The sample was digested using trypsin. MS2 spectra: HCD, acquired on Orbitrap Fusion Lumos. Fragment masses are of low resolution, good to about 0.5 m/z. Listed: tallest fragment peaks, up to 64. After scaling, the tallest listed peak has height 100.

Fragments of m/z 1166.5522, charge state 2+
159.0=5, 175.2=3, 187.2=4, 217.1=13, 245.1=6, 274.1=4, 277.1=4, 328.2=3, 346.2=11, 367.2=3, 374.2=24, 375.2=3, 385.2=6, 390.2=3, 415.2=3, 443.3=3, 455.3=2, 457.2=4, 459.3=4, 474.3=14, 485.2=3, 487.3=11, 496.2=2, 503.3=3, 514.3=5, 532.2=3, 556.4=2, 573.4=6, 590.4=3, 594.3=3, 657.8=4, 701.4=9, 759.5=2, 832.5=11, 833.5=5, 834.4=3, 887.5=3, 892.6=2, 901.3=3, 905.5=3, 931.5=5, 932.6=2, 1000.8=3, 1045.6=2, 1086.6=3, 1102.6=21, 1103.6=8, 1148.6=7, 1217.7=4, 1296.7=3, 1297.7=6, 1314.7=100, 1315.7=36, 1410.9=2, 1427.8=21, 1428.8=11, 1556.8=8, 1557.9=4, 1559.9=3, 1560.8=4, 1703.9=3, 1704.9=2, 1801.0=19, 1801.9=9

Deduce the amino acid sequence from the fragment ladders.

Neutral precursor mass: 2331.090 Da, from m/z 1166.5522 at charge 2+.

y ladder from the C-terminus, baseline water + proton = 19.018:
y1 175.2: +156.2 = R
y(n) 474.3: +299.1 = a gap consistent with L/I + W
y(n) 573.4: +99.1 = V
y(n) 701.4: +128.0 = K/Q
y(n) 832.5: +131.1 = M
y(n) 931.5: +99.0 = V
y(n) 1045.6: +114.1 = N
y(n) 1102.6: +57.0 = G
y(n) 1217.7: +115.1 = D
y(n) 1314.7: +97.0 = P
y(n) 1427.8: +113.1 = L/I
y(n) 1556.8: +129.0 = E
y(n) 1703.9: +147.1 = F
y(n) 1801.0: +97.1 = P
From the last y ion to the intact peptide (MH+): 531.1 = a gap (residues unknown)

b ladder, read from the N-terminal end, beginning with a proton (1.007):
b(n) 187.2: +186.2 = a gap consistent with W, or A + D, or E + G, or S + V
b(n) 274.1: +86.9 = S
b(n) 532.2: +258.1 = a gap consistent with E + E
b(n) 905.5: +373.3 = a gap (residues unknown)

The steps fix [186.2 Da]S[258.1 Da]PFELPDGNVM(K/Q)V[299.1 Da]R, where a mass stands for residues that they leave open. I and L are not distinguished.

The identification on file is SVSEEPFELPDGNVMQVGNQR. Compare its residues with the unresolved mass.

- SV: calculated 186.100, observed 186.2
- EE: calculated 258.085, observed 258.1
- GNQ: calculated 299.123, observed 299.1
Peptide mass: 2331.080 Da (calculated).

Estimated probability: 0.99
Identified fragments: 175.2: y1, 474.3: y4, 573.4: y5, 701.4: y6, 832.5: y7, 931.5: y8, 1045.6: y9, 1102.6: y10, 1217.7: y11, 1314.7: y12, 657.8: y12++, 1427.8: y13, 1556.8: y14, 1703.9: y15, 1801.0: y16, 187.2: b2, 274.1: b3, 532.2: b5, 905.5: b8, 457.2: y4-NH3, 556.4: y5-NH3, 1296.7: y12-H2O, 1297.7: y12-NH3, 1410.9: y13-NH3, 385.2: b4-H2O, 514.3: b5-H2O, 887.5: b8-H2O, 159.0: a2, 833.5: y7 13C, 932.6: y8 13C, 1103.6: y10 13C, 1315.7: y12 13C, 1428.8: y13 13C, 1557.9: y14 13C, 1704.9: y15 13C, 1801.9: y16 13C